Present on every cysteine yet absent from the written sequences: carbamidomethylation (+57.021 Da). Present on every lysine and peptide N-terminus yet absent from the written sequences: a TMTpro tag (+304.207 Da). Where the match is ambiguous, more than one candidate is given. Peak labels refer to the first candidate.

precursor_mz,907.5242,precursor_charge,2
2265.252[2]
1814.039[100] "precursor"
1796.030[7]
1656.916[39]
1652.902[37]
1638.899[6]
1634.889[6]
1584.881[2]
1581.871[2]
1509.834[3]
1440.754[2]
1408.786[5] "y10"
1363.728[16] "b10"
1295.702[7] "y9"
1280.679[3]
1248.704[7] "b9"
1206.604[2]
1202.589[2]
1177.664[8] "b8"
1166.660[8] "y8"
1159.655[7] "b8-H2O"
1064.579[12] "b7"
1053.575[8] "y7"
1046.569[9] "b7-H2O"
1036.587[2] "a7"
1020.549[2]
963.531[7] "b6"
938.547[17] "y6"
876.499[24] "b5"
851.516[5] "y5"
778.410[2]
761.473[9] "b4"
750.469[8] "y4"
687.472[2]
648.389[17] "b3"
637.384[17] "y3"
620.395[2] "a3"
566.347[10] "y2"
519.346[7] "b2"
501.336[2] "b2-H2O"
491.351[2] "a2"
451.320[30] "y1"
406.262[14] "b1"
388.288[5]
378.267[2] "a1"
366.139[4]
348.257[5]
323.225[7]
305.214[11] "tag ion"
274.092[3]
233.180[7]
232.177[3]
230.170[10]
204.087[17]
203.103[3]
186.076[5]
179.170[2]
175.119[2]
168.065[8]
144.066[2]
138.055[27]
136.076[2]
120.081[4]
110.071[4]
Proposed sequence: TIELN[Deamidated]STIADK [almost certain, 99%]
Modifications: deamidation on N5; Molecular formula: C67[13C]14H138N14[15N]4O27; Theoretical neutral mass: 1813.0330 Da; Intensity explained: 61%; Cleavages seen: 10 of 10; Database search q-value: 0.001; From protein: Protein piccolo (Pclo, Q9JKS6); Measured neutral mass: 1813.034 Da; Order not fixed by the main ion series: none

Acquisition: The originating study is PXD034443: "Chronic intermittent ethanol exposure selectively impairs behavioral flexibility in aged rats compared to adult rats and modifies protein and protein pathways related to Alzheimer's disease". Source organism: Rattus norvegicus. Sample conditions: material: hippocampus; time: aged (70 weeks old at start); tmt mix: ethanol gavage and water gavage rats; fraction: 22. The sample was digested using trypsin. Note that the instrument was Q Exactive HF.